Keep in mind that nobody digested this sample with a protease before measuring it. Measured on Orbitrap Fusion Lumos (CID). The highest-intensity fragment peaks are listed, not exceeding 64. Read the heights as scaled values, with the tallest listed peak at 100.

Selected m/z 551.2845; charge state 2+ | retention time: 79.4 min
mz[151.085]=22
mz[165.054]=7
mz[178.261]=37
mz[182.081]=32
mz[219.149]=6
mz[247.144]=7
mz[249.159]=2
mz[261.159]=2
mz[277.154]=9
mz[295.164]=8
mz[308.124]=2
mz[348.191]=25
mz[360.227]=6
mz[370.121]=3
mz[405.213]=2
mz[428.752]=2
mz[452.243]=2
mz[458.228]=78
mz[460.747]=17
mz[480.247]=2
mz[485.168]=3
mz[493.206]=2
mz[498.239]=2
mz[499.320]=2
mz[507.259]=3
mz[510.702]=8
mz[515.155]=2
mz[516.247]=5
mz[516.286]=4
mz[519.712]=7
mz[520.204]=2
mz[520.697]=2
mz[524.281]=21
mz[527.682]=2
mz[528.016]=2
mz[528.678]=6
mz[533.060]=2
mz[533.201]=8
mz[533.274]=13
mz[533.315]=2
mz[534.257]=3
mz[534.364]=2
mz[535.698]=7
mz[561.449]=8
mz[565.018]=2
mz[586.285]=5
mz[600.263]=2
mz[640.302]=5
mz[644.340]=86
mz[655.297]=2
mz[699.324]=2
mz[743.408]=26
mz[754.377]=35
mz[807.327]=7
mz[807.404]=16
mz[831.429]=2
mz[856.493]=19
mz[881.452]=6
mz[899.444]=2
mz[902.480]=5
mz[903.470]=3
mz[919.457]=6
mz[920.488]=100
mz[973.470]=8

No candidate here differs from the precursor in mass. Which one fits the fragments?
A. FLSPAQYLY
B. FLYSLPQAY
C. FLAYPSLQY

Answer A: FLSPAQYLY.

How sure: 99%
Matched peaks: 920.49 b8, 644.34 b6, 458.23 y3, 754.38 y6, 182.08 y1, 348.19 b3, 807.40 b7, 277.15 y2-H2O, 295.16 y2, 640.30 y5-NH3, 902.48 b8-H2O, 586.29 y4, 516.29 b5, 903.47 b8-NH3, 261.16 b2, 405.21 int. QYL